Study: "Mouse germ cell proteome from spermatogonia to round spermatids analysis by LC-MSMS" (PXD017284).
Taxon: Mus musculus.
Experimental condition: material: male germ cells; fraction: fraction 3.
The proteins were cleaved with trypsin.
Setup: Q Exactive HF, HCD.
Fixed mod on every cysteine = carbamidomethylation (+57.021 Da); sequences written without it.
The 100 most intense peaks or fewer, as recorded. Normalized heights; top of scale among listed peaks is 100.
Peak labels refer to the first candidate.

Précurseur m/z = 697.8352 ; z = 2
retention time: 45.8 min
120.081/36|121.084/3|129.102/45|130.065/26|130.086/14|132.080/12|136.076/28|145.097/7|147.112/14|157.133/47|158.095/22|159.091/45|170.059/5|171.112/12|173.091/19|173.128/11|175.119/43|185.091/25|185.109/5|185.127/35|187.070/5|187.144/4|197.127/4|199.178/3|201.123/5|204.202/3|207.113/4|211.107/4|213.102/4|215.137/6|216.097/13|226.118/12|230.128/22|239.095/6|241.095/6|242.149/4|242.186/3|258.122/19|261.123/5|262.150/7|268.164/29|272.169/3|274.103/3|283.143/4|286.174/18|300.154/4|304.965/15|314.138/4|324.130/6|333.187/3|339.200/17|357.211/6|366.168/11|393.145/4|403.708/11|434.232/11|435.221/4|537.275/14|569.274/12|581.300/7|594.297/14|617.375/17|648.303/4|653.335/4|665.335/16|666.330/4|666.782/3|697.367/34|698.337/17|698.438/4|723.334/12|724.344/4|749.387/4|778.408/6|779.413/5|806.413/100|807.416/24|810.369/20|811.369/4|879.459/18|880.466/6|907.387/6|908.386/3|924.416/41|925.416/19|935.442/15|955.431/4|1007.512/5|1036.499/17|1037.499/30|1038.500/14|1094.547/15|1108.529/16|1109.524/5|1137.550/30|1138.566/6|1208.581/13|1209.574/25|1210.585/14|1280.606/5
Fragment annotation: 175.119 y1 +R, 262.150 y2 +S, 333.187 y3 +A, 434.232 y4 +T, 581.300 y5 +F, 806.413 y7 +PQ, 403.708 y7(2+), 935.442 y8 +E, 1036.499 y9 +T, 1137.550 y10 +T, 569.274 y10(2+), 1208.581 y11 +A, 258.122 b2 +WA, 158.095 y1-17, 230.128 a2, 120.081 Imm-F, 159.091 Imm-W, 121.084 Imm-F iso1, 807.416 y7 iso1
Ranking:
1) WATTEPQFTASR 0.99
Mods: none
Calculated monoisotopic mass: 1393.6626 Da
Bond coverage: 10 of 11
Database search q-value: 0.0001
Protein: 5-cytosine rRNA methyltransferase NSUN4 (Nsun4, Q9CZ57)
Organism: Mus musculus
Precursor neutral mass: 1393.656 Da